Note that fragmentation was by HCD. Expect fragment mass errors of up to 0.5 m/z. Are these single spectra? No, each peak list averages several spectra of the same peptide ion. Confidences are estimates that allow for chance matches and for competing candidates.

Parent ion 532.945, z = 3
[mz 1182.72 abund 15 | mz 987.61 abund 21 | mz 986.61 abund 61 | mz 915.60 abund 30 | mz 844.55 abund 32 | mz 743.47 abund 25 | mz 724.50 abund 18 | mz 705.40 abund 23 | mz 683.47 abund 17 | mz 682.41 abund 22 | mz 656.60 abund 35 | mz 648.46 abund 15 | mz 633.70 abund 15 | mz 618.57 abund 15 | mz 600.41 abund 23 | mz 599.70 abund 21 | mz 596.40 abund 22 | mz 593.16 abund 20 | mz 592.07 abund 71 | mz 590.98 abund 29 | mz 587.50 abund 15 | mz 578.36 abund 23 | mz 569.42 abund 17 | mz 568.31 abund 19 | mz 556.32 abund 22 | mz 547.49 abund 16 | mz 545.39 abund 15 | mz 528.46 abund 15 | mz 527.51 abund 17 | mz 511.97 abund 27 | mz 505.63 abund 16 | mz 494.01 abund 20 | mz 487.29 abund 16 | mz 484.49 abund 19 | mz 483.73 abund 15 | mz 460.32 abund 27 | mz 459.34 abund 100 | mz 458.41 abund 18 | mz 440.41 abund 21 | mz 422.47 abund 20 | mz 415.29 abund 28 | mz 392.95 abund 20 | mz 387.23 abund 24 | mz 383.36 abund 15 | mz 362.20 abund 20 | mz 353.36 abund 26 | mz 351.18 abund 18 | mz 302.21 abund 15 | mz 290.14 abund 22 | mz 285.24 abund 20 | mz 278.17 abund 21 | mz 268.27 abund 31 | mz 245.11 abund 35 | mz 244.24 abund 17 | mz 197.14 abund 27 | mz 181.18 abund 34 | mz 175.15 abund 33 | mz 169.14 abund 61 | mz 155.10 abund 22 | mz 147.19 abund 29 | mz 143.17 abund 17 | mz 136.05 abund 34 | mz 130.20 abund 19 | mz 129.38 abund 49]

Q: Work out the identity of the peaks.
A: 147.19 is y1, 245.11 is b2, 302.21 is b3, 362.20 is y3, 415.29 is b4, 458.41 is y8^2, 459.34 is y4, 460.32 is y4 isotope, 494.01 is y9^2, 578.36 is y5-18, 592.07 is y11^2, 596.40 is y5, 618.57 is b12^2, 648.46 is y12^2, 682.41 is b7, 743.47 is y6, 844.55 is y7, 915.60 is y8, 986.61 is y9, 987.61 is y9 isotope, 1182.72 is y11

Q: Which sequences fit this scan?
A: M[Oxidation]PGLPVAATFHPSQK
Certainty: 0.99

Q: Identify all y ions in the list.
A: y1, y3, y4, y5, y6, y7, y8, y9, y11 and y12.

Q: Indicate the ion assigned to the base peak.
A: m/z 459.34 represents y4, namely the last 4 residues (PSQK), charge 1+.

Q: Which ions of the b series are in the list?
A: b2, b3, b4, b7 and b12.

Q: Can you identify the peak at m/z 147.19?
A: The peak at m/z 147.19 comes from y1, that is, the last residue (K), charge 1+.